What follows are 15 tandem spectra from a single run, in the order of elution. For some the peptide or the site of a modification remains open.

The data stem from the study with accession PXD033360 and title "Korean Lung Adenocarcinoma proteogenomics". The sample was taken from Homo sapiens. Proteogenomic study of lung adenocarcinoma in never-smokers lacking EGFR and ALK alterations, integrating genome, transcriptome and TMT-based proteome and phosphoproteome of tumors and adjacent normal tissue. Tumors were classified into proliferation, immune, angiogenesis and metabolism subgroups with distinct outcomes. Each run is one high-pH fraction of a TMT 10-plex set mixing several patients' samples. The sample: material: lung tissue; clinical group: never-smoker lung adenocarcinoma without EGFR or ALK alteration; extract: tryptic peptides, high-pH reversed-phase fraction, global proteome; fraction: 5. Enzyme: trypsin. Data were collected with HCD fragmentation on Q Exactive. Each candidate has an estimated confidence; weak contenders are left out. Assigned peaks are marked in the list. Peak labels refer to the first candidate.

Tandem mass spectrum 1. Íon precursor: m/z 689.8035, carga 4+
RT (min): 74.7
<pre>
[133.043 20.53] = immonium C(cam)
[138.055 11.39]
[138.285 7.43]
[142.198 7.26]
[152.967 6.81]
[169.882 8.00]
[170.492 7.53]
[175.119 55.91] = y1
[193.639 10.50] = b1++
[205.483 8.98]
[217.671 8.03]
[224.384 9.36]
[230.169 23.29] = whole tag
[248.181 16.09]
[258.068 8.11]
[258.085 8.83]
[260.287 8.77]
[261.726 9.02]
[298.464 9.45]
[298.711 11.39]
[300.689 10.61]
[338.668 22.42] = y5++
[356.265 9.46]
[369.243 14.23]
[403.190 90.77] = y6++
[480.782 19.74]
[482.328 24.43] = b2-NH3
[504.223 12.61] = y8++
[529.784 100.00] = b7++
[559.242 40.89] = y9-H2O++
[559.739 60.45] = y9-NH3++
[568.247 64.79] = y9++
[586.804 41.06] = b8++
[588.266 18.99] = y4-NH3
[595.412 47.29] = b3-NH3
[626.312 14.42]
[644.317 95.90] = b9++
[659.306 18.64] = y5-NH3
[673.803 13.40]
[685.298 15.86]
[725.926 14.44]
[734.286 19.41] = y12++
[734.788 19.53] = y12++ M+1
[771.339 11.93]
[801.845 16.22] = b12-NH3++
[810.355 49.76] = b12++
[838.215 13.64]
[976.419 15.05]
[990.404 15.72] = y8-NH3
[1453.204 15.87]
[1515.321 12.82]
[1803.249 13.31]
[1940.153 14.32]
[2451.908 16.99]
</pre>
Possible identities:
  [+229.1629]-RLLC[+57.0215]NGDNDC[+57.0215]GDQSDEANC[+57.0215]RR isolated at M+2 | high
Mods: a TMT 6/10/11-plex tag on the N-terminus, carbamidomethylation on C4, carbamidomethylation on C10 and carbamidomethylation on C19
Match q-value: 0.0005
Organism: Homo sapiens
Observed mass: 2755.185 Da (M+2 peak)

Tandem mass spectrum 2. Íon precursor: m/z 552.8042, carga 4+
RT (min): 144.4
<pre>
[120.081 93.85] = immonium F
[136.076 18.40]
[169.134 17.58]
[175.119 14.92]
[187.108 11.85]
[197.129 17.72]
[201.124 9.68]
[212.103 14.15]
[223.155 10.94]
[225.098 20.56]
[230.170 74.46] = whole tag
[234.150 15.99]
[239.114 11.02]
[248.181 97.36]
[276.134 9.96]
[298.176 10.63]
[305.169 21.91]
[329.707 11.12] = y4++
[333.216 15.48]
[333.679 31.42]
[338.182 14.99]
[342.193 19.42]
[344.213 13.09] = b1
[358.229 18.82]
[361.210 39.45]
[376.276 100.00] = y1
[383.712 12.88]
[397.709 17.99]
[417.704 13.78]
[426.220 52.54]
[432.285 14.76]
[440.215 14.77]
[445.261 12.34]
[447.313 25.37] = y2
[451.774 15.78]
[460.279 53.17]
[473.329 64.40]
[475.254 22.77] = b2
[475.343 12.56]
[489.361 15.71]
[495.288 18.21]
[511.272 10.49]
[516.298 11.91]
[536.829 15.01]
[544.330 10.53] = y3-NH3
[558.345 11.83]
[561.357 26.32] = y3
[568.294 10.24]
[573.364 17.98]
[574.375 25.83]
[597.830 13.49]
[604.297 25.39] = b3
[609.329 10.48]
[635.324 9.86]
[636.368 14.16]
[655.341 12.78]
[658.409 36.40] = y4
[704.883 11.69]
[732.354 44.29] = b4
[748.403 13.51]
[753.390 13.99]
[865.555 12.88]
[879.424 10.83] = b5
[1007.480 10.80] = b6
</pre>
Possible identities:
  [+229.1629]-NMEQFQVSVSVAPNAK[+229.1629] isolated at M+1 | very high
Mods: a TMT 6/10/11-plex tag on the N-terminus and a TMT 6/10/11-plex tag on K16
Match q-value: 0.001
Organism: Homo sapiens
Observed mass: 2207.188 Da (M+1 peak)

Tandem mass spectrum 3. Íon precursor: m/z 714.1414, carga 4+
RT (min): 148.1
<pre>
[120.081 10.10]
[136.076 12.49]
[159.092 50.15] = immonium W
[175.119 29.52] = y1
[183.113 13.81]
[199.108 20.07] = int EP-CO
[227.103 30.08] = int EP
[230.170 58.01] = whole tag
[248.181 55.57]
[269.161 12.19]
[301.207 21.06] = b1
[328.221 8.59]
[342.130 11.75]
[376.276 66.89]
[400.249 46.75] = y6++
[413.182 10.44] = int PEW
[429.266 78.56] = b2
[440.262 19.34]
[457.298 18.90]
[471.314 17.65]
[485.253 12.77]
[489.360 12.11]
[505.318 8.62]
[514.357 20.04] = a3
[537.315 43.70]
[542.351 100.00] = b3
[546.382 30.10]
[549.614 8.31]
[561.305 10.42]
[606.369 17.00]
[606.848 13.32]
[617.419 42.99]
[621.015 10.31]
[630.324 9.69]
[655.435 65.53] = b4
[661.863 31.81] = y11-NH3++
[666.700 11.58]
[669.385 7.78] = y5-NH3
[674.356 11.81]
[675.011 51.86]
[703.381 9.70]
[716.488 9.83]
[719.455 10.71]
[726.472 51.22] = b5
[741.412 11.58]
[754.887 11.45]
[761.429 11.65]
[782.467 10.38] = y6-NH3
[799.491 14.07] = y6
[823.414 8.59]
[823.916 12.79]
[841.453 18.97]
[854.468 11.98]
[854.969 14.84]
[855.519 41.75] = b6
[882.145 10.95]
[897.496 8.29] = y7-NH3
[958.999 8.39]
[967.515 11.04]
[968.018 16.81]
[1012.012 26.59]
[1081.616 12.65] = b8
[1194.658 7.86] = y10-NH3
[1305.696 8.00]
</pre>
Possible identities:
  [+229.1629]-AQILAEPEWVM[+15.9949]QPSIDIQLNRR isolated at M+1 | moderate
  [+229.1629]-AQILAEPEW[+15.9949]VMQPSIDIQLNRR isolated at M+1 | very low
Organism: Homo sapiens
Observed mass: 2852.536 Da (M+1 peak)

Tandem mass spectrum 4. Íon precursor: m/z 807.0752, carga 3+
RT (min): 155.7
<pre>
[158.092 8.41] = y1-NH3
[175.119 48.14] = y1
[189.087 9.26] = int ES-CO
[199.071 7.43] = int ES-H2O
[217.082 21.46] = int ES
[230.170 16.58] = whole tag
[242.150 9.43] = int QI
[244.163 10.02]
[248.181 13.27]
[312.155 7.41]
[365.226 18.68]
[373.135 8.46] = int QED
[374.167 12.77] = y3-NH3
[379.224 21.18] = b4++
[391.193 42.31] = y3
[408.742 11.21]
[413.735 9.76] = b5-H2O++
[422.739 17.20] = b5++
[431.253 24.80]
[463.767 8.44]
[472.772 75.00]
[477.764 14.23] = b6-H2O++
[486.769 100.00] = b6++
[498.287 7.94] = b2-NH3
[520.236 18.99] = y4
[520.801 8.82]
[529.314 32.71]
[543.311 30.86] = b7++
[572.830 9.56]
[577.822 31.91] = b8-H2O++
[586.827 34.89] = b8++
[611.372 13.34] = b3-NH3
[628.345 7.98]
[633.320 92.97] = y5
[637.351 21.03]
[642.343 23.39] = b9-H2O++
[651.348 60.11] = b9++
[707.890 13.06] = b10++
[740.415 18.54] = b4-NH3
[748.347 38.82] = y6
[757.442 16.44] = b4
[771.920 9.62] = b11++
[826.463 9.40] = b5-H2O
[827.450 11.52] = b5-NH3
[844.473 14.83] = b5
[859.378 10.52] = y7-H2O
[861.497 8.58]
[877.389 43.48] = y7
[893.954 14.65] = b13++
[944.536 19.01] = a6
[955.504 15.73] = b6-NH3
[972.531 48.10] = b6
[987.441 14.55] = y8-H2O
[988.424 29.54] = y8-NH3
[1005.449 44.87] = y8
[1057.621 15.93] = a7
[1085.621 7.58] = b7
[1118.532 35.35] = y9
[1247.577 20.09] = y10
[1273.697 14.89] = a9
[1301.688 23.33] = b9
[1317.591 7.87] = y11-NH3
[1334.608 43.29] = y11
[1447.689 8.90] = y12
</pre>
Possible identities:
  [+229.1629]-RELESQISELQEDLESER | very high
Mods: a TMT 6/10/11-plex tag on the N-terminus
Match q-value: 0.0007
Organism: Homo sapiens
Observed mass: 2418.204 Da

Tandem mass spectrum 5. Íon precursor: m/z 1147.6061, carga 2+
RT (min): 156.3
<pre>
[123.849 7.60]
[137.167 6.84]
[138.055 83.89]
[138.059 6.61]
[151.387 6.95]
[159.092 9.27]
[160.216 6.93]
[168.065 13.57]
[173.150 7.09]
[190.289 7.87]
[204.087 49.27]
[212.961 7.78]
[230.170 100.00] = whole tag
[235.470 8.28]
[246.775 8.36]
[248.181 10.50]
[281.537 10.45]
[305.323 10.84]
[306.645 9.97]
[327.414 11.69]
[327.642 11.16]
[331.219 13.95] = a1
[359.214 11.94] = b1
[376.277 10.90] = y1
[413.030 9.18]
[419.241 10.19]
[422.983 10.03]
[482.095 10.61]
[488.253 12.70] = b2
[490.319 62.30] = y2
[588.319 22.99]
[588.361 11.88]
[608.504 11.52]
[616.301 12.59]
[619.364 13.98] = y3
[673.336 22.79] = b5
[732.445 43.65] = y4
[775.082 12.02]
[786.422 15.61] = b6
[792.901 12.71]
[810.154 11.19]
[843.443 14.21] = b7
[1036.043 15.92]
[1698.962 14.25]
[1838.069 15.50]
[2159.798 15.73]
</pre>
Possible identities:
  [+229.1629]-EEGAGLGFSLAGGADLENK[+229.1629] isolated at M+1 | very high
Mods: a TMT 6/10/11-plex tag on the N-terminus and a TMT 6/10/11-plex tag on K19
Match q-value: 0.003
Organism: Homo sapiens
Observed mass: 2293.198 Da (M+1 peak)

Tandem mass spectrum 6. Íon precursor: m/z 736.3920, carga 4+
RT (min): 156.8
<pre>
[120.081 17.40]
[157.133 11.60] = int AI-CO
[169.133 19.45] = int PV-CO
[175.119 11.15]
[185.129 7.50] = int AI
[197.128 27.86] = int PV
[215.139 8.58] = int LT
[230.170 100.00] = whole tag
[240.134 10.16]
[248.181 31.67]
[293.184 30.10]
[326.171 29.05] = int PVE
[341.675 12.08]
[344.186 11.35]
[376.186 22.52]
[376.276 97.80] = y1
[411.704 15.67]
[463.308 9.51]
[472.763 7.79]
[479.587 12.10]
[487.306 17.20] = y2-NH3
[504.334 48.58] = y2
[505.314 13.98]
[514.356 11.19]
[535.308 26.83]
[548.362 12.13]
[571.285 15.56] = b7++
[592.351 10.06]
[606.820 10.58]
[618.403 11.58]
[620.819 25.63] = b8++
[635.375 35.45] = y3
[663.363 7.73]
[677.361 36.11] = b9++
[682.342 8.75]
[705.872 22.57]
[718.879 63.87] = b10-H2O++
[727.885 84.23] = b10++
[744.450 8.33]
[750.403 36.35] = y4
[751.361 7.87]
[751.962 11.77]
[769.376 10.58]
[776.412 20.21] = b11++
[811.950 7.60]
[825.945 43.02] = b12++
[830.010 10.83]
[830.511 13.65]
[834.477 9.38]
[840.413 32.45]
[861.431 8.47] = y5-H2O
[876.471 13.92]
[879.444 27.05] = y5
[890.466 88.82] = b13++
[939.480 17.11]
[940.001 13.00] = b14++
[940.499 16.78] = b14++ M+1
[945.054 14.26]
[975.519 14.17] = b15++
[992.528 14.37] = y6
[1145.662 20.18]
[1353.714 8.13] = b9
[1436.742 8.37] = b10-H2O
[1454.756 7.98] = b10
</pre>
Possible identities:
  [+229.1629]-VC[+57.0215]HREETVLTPVEVAIEDMQK[+229.1629] isolated at M+1 | very high
Mods: a TMT 6/10/11-plex tag on the N-terminus, carbamidomethylation on C2 and a TMT 6/10/11-plex tag on K21
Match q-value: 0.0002
Organism: Homo sapiens
Observed mass: 2941.539 Da (M+1 peak)

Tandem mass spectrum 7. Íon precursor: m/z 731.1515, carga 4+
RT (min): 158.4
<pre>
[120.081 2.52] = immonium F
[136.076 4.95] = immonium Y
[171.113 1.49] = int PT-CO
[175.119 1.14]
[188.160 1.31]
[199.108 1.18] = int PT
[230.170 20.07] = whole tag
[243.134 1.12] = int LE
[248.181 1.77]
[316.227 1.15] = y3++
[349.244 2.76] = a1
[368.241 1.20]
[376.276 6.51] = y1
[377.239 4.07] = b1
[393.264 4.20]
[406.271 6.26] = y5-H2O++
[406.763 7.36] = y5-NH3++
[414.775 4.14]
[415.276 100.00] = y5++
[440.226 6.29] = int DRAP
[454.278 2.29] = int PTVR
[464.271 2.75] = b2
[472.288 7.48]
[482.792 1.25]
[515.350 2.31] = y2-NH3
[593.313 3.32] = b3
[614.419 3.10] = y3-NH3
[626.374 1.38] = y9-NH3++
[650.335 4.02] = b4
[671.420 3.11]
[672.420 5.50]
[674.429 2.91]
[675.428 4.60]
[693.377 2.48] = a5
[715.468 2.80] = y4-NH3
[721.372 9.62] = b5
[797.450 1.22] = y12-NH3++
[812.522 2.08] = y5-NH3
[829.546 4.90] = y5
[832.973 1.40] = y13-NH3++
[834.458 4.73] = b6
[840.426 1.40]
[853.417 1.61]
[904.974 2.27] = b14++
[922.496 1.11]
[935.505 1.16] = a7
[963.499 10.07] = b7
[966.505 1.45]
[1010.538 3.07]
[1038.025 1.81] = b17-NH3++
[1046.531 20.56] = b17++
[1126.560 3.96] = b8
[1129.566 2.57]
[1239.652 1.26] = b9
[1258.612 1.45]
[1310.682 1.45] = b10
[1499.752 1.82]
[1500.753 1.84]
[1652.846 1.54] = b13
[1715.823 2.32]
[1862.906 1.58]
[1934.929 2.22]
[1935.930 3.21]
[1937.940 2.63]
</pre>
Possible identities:
  [+229.1629]-FSEGALEYLANLDRAPDPTVRK[+229.1629] isolated at M+1 | very high
Mods: a TMT 6/10/11-plex tag on the N-terminus and a TMT 6/10/11-plex tag on K22
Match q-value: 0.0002
Organism: Homo sapiens
Observed mass: 2920.577 Da (M+1 peak)

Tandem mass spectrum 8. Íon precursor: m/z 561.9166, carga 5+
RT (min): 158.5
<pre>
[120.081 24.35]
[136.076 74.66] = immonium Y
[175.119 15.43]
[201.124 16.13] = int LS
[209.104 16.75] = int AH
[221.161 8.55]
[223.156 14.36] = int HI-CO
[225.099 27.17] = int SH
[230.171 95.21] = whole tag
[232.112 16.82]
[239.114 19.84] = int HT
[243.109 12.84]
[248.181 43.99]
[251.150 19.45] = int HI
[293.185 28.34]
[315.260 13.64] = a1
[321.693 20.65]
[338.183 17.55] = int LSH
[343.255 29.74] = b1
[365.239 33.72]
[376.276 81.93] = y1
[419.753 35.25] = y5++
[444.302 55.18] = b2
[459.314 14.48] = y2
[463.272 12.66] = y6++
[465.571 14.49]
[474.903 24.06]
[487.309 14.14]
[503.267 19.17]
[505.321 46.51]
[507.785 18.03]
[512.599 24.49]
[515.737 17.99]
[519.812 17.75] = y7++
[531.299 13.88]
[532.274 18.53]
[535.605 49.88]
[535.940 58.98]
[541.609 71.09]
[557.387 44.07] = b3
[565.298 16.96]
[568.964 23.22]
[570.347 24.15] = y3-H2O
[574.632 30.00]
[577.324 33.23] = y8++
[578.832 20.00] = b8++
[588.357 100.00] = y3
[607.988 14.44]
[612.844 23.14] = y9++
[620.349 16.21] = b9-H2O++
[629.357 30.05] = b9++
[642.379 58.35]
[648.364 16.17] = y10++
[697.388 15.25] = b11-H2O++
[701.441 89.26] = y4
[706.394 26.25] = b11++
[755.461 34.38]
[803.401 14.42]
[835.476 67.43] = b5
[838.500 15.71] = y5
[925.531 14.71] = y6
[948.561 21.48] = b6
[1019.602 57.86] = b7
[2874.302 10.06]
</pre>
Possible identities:
  [+229.1629]-LTLYDIAHTPGVAADLSHIET[-18.0106]K[+229.1629] | high
Mods: a TMT 6/10/11-plex tag on the N-terminus, dehydration on T21 and a TMT 6/10/11-plex tag on K22
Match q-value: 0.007
Organism: Homo sapiens
Observed mass: 2804.547 Da

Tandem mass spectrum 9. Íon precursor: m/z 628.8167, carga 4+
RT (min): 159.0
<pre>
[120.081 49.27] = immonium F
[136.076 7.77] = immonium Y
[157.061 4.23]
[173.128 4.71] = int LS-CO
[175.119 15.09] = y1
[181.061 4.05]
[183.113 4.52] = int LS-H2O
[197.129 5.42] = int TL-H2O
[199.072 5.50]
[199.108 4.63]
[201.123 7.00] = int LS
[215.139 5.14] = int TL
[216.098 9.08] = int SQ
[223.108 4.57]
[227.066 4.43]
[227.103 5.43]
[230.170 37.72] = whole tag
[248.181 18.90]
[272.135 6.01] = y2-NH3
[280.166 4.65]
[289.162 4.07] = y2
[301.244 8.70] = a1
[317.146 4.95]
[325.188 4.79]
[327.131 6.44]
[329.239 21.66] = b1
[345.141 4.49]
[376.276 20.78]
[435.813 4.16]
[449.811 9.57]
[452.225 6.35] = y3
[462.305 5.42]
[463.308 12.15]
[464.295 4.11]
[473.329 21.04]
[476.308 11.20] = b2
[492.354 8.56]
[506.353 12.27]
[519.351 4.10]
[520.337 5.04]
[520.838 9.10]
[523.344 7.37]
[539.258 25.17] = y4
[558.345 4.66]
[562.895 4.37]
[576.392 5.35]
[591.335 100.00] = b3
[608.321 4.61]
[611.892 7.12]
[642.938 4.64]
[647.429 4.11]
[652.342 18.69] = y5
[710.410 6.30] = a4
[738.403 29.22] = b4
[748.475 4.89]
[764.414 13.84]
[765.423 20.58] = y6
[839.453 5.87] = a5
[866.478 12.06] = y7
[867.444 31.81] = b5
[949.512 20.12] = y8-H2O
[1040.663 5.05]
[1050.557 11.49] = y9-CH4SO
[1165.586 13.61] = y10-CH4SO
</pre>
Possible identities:
  [+229.1629]-VFDFELSSQDM[+15.9949]TTLLSYNR isolated at M+1 | high
Mods: a TMT 6/10/11-plex tag on the N-terminus and oxidation on M11
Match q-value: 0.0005
Organism: Homo sapiens
Observed mass: 2511.238 Da (M+1 peak)

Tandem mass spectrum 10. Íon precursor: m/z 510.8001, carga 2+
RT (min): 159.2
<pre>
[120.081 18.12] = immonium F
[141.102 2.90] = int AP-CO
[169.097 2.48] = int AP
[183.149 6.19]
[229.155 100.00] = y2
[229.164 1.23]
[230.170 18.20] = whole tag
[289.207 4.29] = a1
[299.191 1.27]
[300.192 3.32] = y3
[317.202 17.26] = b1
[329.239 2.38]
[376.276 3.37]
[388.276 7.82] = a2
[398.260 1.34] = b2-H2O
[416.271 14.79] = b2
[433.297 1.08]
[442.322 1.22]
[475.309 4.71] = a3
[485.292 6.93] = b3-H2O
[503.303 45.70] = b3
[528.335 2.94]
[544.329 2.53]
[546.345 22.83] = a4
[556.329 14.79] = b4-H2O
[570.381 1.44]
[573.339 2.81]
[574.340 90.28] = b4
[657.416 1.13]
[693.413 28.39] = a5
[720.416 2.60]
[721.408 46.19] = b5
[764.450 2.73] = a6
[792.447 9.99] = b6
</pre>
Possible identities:
  [+229.1629]-SVSAFAPI | very high
Mods: a TMT 6/10/11-plex tag on the N-terminus
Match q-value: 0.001
Organism: Homo sapiens
Observed mass: 1019.586 Da

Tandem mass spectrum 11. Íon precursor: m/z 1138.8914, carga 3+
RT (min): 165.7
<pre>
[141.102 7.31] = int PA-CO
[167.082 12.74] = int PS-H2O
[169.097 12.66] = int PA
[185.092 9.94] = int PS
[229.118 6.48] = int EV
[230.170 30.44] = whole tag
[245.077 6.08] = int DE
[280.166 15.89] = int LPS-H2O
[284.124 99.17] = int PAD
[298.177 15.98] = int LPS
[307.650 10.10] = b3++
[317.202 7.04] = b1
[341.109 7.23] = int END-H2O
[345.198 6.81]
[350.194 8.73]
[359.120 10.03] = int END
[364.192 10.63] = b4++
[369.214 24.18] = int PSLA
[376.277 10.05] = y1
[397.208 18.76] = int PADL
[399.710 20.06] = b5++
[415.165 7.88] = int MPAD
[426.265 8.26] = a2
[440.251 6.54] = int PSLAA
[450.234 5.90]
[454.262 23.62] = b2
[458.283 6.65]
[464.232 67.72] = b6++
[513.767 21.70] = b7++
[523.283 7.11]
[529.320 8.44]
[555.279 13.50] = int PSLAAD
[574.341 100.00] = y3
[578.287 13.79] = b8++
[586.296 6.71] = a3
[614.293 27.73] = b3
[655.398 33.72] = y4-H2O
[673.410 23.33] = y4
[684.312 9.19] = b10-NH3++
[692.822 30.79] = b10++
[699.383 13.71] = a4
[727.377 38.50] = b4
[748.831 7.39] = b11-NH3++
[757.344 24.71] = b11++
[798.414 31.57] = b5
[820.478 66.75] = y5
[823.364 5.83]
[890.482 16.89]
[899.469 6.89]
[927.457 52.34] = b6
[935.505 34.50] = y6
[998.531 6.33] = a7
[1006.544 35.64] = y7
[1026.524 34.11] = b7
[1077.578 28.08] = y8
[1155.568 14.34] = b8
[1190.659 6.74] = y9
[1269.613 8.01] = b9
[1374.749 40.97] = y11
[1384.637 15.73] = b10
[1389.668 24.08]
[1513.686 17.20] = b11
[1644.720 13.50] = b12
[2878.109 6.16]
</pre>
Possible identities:
  [+229.1629]-SHC[+57.0215]IAEVENDEMPADLPSLAADFVES[-18.0106]K[+229.1629] | low
  [+229.1629]-SHC[+57.0215]IAEVENDEMPADLPSLAADFVE[-18.0106]SK[+229.1629] | very low
Organism: Homo sapiens
Observed mass: 3413.652 Da

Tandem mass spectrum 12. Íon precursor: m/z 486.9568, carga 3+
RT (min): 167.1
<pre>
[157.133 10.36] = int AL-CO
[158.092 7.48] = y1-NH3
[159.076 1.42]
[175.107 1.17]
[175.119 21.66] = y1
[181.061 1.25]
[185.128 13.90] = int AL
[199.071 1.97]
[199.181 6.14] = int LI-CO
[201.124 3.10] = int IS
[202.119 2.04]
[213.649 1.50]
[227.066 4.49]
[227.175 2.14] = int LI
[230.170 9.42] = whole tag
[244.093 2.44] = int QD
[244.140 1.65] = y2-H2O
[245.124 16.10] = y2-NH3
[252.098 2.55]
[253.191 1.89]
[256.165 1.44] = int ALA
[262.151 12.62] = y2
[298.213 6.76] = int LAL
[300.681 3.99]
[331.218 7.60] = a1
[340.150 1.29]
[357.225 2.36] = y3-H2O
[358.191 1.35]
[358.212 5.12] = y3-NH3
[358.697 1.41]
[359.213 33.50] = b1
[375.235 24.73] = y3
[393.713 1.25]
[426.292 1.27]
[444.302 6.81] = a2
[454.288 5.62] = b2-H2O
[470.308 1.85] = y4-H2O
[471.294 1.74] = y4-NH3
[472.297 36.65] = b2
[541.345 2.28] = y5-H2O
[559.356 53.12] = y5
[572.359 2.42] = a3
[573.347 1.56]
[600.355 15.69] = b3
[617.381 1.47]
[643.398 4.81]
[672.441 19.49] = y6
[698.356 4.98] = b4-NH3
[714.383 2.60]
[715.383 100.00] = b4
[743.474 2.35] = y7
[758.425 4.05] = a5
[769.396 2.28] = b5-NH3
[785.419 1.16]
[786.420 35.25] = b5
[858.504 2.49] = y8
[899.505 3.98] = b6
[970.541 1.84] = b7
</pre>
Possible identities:
  [+229.1629]-ELQDALALISR isolated at M+1 | very high
Mods: a TMT 6/10/11-plex tag on the N-terminus
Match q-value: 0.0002
Organism: Homo sapiens
Observed mass: 1457.849 Da (M+1 peak)

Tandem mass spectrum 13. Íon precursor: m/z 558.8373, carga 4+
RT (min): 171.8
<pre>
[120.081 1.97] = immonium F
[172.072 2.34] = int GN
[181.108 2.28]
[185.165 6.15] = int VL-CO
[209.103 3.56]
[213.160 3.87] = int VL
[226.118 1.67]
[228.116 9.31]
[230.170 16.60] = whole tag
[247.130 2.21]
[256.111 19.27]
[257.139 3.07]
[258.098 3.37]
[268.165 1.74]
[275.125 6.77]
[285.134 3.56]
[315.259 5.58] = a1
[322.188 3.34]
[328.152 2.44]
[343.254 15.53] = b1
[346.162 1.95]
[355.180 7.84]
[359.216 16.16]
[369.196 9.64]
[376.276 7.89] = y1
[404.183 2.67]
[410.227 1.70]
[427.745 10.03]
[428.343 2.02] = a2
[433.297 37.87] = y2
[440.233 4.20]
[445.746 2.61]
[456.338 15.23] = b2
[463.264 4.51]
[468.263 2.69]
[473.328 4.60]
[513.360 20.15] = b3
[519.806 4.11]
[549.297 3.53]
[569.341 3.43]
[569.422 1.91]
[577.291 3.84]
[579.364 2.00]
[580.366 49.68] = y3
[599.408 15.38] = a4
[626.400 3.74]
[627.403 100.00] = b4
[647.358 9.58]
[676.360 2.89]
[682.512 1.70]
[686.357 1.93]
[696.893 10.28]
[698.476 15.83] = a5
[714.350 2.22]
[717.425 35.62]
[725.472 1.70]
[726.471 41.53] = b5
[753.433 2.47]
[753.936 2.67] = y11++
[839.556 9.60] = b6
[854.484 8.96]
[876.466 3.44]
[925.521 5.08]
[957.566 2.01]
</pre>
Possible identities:
  [+229.1629]-LLGNVLVC[+57.0215]VLARN[+0.9840]FGK[+229.1629] | high
Mods: a TMT 6/10/11-plex tag on the N-terminus, carbamidomethylation on C8, deamidation on N13 and a TMT 6/10/11-plex tag on K16
Organism: Homo sapiens
Observed mass: 2231.320 Da

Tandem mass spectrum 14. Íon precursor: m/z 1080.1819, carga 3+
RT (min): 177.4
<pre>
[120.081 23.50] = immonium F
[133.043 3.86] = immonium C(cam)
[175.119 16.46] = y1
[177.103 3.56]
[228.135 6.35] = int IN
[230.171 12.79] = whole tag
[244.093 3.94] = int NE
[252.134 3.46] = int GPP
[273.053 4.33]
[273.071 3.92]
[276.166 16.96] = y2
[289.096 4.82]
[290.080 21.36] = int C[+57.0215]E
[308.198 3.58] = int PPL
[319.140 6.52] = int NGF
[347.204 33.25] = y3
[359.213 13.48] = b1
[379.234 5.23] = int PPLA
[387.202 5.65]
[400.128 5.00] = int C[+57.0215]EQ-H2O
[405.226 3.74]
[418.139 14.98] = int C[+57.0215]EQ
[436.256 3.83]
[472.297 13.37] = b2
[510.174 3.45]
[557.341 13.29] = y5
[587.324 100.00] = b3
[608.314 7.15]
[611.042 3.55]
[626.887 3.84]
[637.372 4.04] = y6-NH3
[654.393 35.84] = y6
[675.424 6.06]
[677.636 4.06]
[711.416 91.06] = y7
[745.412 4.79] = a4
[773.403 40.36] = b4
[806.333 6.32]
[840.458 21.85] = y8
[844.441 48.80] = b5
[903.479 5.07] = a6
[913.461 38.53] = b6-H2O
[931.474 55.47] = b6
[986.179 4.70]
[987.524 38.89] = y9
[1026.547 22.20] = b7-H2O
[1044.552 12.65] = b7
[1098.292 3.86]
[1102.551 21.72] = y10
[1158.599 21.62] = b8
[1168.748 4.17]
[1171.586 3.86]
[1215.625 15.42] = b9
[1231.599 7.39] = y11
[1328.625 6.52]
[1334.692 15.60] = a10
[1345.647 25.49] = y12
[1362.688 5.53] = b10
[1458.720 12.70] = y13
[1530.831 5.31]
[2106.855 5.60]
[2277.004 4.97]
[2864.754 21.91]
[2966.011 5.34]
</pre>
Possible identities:
  [+229.1629]-ELDWASINGFC[+57.0215]EQLNEDFEGPPLATR isolated at M+1 | high
Mods: a TMT 6/10/11-plex tag on the N-terminus and carbamidomethylation on C11
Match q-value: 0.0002
Organism: Homo sapiens
Observed mass: 3237.524 Da (M+1 peak)

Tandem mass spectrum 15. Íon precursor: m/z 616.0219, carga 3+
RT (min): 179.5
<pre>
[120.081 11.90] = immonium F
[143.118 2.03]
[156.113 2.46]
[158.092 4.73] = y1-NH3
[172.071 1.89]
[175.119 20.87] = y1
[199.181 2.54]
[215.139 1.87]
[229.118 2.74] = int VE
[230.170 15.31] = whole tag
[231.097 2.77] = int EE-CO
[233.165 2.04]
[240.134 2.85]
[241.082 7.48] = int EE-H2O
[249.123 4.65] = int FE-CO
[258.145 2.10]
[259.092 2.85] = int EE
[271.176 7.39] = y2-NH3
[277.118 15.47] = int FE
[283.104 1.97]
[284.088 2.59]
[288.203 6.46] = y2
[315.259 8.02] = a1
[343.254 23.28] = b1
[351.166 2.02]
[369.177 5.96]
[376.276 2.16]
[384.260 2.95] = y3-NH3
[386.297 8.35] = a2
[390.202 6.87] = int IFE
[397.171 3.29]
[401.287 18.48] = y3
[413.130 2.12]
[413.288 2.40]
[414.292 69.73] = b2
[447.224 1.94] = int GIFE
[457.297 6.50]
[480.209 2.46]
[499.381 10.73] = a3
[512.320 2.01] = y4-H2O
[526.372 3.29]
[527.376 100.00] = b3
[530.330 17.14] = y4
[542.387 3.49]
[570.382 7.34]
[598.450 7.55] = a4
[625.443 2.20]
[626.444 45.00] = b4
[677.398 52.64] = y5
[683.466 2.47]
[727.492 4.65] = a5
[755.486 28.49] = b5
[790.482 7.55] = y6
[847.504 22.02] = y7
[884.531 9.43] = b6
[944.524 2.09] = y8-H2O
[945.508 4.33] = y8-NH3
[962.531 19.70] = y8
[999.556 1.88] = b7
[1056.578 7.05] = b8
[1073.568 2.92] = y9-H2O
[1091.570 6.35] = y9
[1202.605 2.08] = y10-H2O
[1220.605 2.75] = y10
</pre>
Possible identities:
  [+229.1629]-LALVEEN[+0.9840]GIFELLR | very high
Mods: a TMT 6/10/11-plex tag on the N-terminus and deamidation on N7
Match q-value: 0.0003
Organism: Homo sapiens
Observed mass: 1845.044 Da